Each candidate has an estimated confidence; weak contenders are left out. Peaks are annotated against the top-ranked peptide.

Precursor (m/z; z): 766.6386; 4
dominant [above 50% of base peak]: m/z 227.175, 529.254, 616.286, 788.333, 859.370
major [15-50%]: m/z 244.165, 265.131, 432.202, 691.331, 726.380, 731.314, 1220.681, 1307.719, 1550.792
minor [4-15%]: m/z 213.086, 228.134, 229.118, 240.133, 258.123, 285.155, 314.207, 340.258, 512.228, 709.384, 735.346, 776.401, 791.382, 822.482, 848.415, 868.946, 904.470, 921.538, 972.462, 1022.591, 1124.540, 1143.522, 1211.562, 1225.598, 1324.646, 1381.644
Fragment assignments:
| m/z | ion |
|---|---|
| 616.286 | y5 |
| 859.370 | y8 |
| 788.333 | y7 |
| 227.175 | b2 |
| 529.254 | y4 |
| 726.380 | b13^2 |
| 432.202 | y3 |
| 265.131 | y4^2 |
| 731.314 | y6 |
| 285.155 | internal-LGN |
| 314.207 | internal-LLS |
| 340.258 | b3 |
| 228.134 | internal-NI |
| 904.470 | b16^2 |
| 1143.522 | y11 |
| 258.123 | internal-WA |
| 512.228 | y4-NH3 |
| 868.946 | b15^2 |
| 972.462 | y9 |
Possible identities:
1. LLLSPNDDVREQAVWALGNIAGDSPPC(+57.02)R: high, 99%
Modified residues: carbamidomethylation on C27
Chemical formula: C132H211N39O43S
Mass error: +0.3 ppm
Share of listed intensity explained: 68%
Cleavages seen: 13 of 27
Source protein: Importin subunit alpha (PHATRDRAFT_29174, B7G5I4)
Organism: Phaeodactylum tricornutum
Neutral mass: 3062.525 Da
Residues whose order the peaks leave open: S4-A13, V14-W15, G18-N19, P26-R28

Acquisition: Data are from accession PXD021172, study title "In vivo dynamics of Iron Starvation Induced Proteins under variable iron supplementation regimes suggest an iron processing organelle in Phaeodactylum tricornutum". Sample: Phaeodactylum tricornutum. Protease used: trypsin. Note that the instrument was Q Exactive Plus.